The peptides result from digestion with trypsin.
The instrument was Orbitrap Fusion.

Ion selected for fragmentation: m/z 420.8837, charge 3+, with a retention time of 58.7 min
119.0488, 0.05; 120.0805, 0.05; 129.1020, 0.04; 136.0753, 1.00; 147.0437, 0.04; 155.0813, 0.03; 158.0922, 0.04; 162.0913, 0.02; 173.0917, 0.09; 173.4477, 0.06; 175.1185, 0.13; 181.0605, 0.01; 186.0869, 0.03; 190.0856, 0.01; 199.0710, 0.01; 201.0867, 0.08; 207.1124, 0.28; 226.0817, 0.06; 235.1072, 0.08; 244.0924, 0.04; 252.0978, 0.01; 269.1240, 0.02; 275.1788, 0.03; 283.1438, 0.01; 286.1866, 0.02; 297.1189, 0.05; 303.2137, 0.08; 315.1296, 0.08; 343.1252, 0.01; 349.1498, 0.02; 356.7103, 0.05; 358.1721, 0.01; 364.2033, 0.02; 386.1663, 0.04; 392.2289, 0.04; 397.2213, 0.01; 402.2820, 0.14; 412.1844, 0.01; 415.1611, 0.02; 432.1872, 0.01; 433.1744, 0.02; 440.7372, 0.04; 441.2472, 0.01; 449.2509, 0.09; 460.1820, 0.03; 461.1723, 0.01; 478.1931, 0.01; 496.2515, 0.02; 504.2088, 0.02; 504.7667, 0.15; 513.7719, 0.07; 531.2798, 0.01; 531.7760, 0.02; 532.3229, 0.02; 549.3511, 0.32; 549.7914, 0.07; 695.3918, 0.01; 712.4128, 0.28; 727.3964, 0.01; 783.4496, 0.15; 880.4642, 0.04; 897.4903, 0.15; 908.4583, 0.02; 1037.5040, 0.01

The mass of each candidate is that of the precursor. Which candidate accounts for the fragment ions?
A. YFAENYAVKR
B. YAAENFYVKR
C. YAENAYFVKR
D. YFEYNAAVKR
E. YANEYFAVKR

Best fit: C

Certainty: 0.99
Annotated peaks:
Imm-F 120.0805
Imm-Y 136.0753
y1-NH3 158.0922
internal AE-CO 173.0917
y1 175.1185
internal NA 186.0869
internal AE 201.0867
a2 207.1124
internal EN-H2O 226.0817
b2 235.1072
internal EN 244.0924
y4++ 275.1788
y2-NH3 286.1866
internal AEN-H2O 297.1189
y2 303.2137
internal AEN 315.1296
internal NAY 349.1498
y5++ 356.7103
internal AENA 386.1663
y6++ 392.2289
y3 402.2820
y7-NH3++ 440.7372
y7++ 449.2509
b4-H2O 460.1820
b4 478.1931
y8-H2O++ 504.7667
y8++ 513.7719
y4-NH3 532.3229
y4 549.3511
y5-NH3 695.3918
y5 712.4128
y6 783.4496
y7-NH3 880.4642
y7 897.4903